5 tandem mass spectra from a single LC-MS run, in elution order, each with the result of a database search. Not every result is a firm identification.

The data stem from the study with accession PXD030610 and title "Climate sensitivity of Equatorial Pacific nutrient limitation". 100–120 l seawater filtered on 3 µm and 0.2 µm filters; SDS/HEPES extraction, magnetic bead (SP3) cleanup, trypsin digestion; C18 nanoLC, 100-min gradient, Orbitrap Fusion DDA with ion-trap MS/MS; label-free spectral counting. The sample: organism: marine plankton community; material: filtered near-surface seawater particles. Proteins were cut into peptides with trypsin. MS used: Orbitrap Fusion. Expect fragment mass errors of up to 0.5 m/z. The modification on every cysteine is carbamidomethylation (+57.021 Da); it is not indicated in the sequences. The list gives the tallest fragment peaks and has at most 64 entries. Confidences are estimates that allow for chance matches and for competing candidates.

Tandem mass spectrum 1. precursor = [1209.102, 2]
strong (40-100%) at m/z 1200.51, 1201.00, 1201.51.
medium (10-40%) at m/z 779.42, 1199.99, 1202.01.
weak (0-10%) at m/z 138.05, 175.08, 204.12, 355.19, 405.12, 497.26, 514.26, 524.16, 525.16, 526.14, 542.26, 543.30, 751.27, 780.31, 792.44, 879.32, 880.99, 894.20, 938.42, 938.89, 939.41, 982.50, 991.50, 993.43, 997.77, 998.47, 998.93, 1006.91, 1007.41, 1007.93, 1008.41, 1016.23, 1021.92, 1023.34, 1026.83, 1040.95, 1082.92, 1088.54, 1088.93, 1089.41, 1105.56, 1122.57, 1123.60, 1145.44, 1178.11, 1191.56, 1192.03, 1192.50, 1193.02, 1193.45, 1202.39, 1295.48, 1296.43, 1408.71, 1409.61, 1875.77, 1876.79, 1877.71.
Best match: QLYHPEQIISGKEDAANNYAR
Reliability: 0.60
Runners-up: QLYHPEQLISGKEDAANNYAR (0.35)
Neutral mass: 2416.189 Da
Annotation for the leading candidate: 1201.00: precursor-17^2+, 1200.51: precursor-18^2+, 779.42: y7, 1192.50: b10-17, 542.26: b4, 938.42: y17^2+, 525.16: b4-17, 1006.91: y18^2+, 1295.48: y12, 524.16: b4-18, 780.31: y7 isotope, 1023.34: y9, 1408.71: y13, 405.12: b3, 1296.43: y12 isotope, 543.30: b4 isotope, 1122.57: b9, 514.26: a4, 1875.77: y17, 1088.54: y19^2+, 1105.56: b9-17, 1123.60: b9 isotope, 1409.61: y13 isotope, 526.14: b4-17 isotope, 175.08: y1, 991.50: b8-18

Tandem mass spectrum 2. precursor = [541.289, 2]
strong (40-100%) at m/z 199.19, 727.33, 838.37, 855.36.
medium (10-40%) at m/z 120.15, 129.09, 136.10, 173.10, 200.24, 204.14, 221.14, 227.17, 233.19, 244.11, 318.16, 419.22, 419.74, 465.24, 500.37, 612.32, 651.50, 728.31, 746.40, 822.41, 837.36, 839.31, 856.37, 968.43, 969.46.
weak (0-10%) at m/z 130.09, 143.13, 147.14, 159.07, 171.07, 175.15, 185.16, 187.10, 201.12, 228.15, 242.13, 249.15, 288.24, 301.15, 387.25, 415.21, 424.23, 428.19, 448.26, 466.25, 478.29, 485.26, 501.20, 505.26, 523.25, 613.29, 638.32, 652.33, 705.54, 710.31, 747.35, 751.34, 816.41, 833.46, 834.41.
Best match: LLQDFFNGK
Reliability: 0.99
Neutral mass: 1080.563 Da
Stretches of unproven order: none
Annotation: 199.19: a2, 855.36: y7, 838.37: y7-17, 727.33: y6, 856.37: y7 isotope, 227.17: b2, 612.32: y5, 839.31: y7-17 isotope, 728.31: y6 isotope, 968.43: y8, 465.24: y4, 318.16: y3, 120.15: immonium F, 837.36: y7-18, 969.46: y8 isotope, 204.14: y2, 129.09: y1-18, 746.40: b6-18, 233.19: y4^2+, 147.14: y1, 187.10: y2-17, 428.19: y7^2+, 613.29: y5 isotope, 466.25: y4 isotope, 448.26: y4-17, 710.31: y6-17, 301.15: y3-17

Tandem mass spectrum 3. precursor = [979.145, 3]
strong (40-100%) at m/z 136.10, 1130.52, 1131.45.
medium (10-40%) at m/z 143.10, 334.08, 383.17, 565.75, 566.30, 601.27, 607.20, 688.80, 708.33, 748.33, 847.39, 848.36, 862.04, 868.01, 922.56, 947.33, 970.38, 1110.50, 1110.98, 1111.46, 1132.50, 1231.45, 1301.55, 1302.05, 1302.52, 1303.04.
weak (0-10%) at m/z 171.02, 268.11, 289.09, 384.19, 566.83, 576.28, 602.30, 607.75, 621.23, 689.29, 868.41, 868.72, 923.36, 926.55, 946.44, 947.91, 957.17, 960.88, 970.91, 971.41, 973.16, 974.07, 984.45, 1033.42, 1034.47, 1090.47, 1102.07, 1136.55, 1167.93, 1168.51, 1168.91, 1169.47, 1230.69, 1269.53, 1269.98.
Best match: GIYPAVDPLDSTSTM[Oxidation]LQPSVVGDEHYK
Reliability: 0.90
Neutral mass: 2934.413 Da
Stretches of unproven order: G1-I2, P4-V6, S11-Q17, G22-D23, E24-K27
Annotation: 1130.52: y10, 136.10: immonium Y, 1131.45: y10 isotope, 1302.05: y24^2+, 565.75: y10^2+, 847.39: y7, 748.33: y6, 1110.98: y20^2+, 334.08: b3, 143.10: a2, 922.56: y25^3+, 848.36: y7 isotope, 708.33: y19^3+, 601.27: b6, 946.44: y8, 926.55: b9, 1168.51: y21^2+, 868.41: y24^3+, 576.28: y4, 947.91: y17^2+, 973.16: precursor-18^3+, 1033.42: y9, 289.09: y4^2+, 171.02: b2

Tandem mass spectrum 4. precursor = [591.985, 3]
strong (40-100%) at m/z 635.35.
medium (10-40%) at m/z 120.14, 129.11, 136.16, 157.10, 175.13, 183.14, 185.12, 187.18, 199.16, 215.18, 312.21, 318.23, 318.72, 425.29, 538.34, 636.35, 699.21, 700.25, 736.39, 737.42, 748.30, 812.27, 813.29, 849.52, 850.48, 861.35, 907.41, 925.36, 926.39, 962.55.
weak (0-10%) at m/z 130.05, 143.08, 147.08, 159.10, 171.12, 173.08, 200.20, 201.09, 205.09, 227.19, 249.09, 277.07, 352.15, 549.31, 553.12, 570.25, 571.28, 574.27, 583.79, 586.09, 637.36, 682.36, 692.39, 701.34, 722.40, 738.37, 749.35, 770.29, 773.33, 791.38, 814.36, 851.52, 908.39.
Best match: M[Oxidation]GFAM[Oxidation]ELILTPIIHR
Reliability: 0.99
Neutral mass: 1772.933 Da
Stretches of unproven order: M1-G2, A4-E6
Annotation: 635.35: y5, 636.35: y5 isotope, 849.52: y7, 736.39: y6, 318.23: y5^2+, 812.27: b7, 925.36: b8, 699.21: b6, 850.48: y7 isotope, 175.13: y1, 425.29: y3 or y7^2+, 813.29: b7 isotope, 907.41: b8-18, 737.42: y6 isotope, 120.14: immonium F, 926.39: b8 isotope, 538.34: y4, 700.25: b6 isotope, 962.55: y8, 312.21: y2, 586.09: precursor-18^3+, 570.25: b5 or b10^2+, 352.15: b3, 205.09: b2, 791.38: b14-18^2+, 908.39: b8-18 isotope

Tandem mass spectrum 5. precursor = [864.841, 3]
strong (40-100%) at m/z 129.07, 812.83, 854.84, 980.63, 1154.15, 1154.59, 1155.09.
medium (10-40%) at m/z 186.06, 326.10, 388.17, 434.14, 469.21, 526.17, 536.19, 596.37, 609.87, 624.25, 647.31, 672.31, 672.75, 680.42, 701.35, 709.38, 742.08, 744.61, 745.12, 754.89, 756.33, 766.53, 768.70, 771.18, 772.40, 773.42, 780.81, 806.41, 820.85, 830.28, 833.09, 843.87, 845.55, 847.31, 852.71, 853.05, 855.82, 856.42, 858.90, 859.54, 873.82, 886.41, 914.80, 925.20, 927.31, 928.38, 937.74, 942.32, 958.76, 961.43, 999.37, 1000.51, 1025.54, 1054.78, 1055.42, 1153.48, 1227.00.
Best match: TGKPLVIIAEDIEKEALATLVVNR
Reliability: 0.90
Neutral mass: 2591.501 Da
Stretches of unproven order: T1-K3, P4-V6, A9-I12, E13-K14, E15-A16, T19-V21, V22-R24
Annotation: 1154.15: y21^2+, 854.84: b16^2+, 845.55: b16-18^2+, 858.90: precursor-18^3+, 772.40: y7, 999.37: y18^2+, 886.41: y16^2+, 709.38: b7, 388.17: y3, 701.35: y6, 596.37: b6, 469.21: y4-18 or a5, 937.74: b18-18^2+, 754.89: b14^2+, 672.31: y12^2+